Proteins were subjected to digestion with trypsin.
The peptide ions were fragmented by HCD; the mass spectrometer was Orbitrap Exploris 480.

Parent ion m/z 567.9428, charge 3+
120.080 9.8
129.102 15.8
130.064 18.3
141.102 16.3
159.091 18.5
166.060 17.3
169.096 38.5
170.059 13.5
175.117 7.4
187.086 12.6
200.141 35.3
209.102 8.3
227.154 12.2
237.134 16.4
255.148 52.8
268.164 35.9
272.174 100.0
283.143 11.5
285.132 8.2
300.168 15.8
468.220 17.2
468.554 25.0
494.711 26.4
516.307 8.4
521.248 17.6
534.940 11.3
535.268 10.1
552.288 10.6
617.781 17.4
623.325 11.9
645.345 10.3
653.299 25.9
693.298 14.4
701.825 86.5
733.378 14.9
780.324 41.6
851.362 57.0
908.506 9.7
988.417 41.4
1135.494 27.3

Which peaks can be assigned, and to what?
{"y1 +R": 175.117, "y4 +C(cam)SV": 521.248, "y6 +GD": 693.298, "y7 +S": 780.324, "y8 +A": 851.362, "y9 +H": 988.417, "y9^2": 494.711, "y10 +F": 1135.494, "y11^2 +V": 617.781, "y12^2 +A": 653.299, "y13^2 +P": 701.825, "y13^3": 468.220, "b2 +WL": 300.168, "a2": 272.174, "int. PA-CO": 141.102, "int. PA": 169.096, "int. HA": 209.102, "int. PAV": 268.164, "int. FH": 285.132, "int. PAVFH": 552.288, "int. PAVFHA": 623.325, "imm. F": 120.080, "imm. W": 159.091, "y13^3 13C": 468.554}

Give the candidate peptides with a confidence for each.
WLPAVFHASGDC(cam)SVR
Match probability: 99%